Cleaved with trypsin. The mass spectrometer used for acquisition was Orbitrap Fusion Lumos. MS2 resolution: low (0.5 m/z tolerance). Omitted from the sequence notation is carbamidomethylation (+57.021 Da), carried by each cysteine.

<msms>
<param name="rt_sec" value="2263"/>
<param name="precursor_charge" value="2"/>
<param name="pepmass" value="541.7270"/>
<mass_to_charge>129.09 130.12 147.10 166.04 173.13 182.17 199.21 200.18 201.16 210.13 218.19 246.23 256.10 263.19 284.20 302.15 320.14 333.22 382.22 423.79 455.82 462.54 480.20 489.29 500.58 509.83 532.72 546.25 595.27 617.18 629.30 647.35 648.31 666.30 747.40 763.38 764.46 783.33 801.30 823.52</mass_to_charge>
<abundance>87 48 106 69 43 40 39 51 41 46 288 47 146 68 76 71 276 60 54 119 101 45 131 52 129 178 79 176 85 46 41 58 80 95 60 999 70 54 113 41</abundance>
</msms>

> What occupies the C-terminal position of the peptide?
Lysine (K)

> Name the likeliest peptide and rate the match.
* GDM(+15.99)PADFDAK [0.99]

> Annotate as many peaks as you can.
763.38 [y7], 218.19 [y2], 320.14 [b3], 480.20 [y4], 147.10 [y1], 455.82 [y8++], 666.30 [y6], 129.09 [y1-H2O], 595.27 [y5], 648.31 [y6-H2O], 532.72 [parent-H2O++], 302.15 [b3-H2O], 764.46 [y7 13C], 333.22 [y3], 382.22 [y7++], 200.18 [y2-H2O], 173.13 [b2]